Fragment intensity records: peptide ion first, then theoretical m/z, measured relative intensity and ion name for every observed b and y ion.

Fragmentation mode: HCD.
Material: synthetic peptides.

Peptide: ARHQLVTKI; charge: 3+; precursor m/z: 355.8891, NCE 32
132.102 38 y1
183.106 18 b3 2+
228.146 71 b2
247.135 98 b4 2+
260.197 38 y2
303.677 56 b5 2+
353.211 14 b6 2+
361.245 26 y3
365.204 100 b3
403.735 5 b7 2+
460.313 14 y4
467.783 2 b8 2+
493.263 85 b4
573.397 3 y5
606.347 46 b5
705.415 20 b6
806.463 5 b7

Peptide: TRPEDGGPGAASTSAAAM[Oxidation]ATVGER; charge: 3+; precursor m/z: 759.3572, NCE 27
175.119 15 y1
258.156 16 b2
304.162 9 y2
361.183 57 y3
390.189 8 y7 2+
405.691 2 b8 2+
425.708 14 y8 2+
434.201 25 b9 2+
460.251 30 y4
461.227 15 y9 2+
469.720 56 b10 2+
484.251 4 b4
496.745 11 y10 2+
505.239 53 b11 2+
540.261 19 y11 2+
548.755 29 b12 2+
561.299 42 y5
590.785 20 y12 2+
599.278 24 b5
632.336 58 y6
634.301 27 y13 2+
642.794 17 b14 2+
656.300 4 b6
669.820 29 y14 2+
678.313 29 b15 2+
705.338 15 y15 2+
713.321 18 b7
713.831 41 b16 2+
749.350 27 b17 2+
779.372 60 y7
782.375 8 y17 2+
822.868 14 b18 2+
850.409 100 y8
867.396 17 b9
908.910 5 b20 2+
921.446 99 y9
938.433 31 b10
958.444 2 b21 2+
986.955 2 b22 2+
992.483 53 y10
1009.470 43 b11
1009.958 4 y22 2+
1051.476 2 b23 2+
1079.515 47 y11
1096.502 14 b12
1180.563 18 y12
1197.549 10 b13
1267.595 17 y13
1284.582 7 b14
1338.632 7 y14
1355.619 11 b15
1426.656 9 b16
1497.693 5 b17

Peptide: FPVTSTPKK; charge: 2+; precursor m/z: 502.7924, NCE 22
147.113 14 y1
245.128 26 b2
344.197 14 b3
372.261 6 y3
380.732 12 y7 2+
429.258 100 y8 2+
445.245 6 b4
473.308 3 y4
532.277 1 b5
560.340 10 y5
633.324 5 b6
661.388 31 y6
760.456 41 y7
857.509 10 y8
858.472 16 b8

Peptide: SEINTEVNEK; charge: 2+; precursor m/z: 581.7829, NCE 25
147.113 3 y1
217.082 100 b2
276.155 3 y2
330.166 20 b3
390.198 14 y3
417.204 1 y7 2+
444.209 7 b4
473.746 28 y8 2+
489.267 13 y4
538.267 1 y9 2+
545.257 3 b5
618.309 16 y5
674.299 1 b6
719.357 32 y6
833.400 68 y7
946.484 45 y8

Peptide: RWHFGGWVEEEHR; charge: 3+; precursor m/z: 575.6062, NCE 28
175.119 24 y1
240.627 5 b3 2+
312.178 18 y2
342.672 10 b5 2+
350.156 7 y5 2+
371.183 15 b6 2+
399.691 11 y6 2+
441.220 18 y3
464.222 60 b7 2+
480.247 27 b3
513.756 32 b8 2+
521.241 8 y8 2+
570.263 41 y4
578.278 15 b9 2+
623.286 8 y10 2+
627.315 6 b4
642.799 8 b10 2+
684.336 9 b5
691.815 4 y11 2+
699.306 100 y5
707.320 10 b11 2+
741.358 21 b6
775.850 10 b12 2+
798.374 49 y6
927.437 26 b7
1041.475 7 y8
1098.496 12 y9

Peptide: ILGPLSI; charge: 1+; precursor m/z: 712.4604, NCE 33
219.134 24 y2
227.175 10 b2
284.197 11 b3
381.250 35 b4
429.271 84 y4
486.292 100 y5
494.334 12 b5
581.366 18 b6
599.376 19 y6

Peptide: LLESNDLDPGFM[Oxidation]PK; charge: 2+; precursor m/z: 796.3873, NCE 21
227.175 28 b2
244.166 17 y2
356.218 16 b3
391.201 15 y3
443.250 6 b4
538.269 2 y4
557.293 4 b5
595.291 3 y5
618.782 2 y11 2+
672.320 13 b6
683.303 26 y12 2+
692.344 100 y6
739.845 8 y13 2+
785.404 10 b7
807.371 36 y7
900.431 37 b8
920.455 15 y8
1035.482 13 y9
1149.525 10 y10
1201.573 5 b11
1236.557 23 y11
1348.609 7 b12
1365.599 15 y12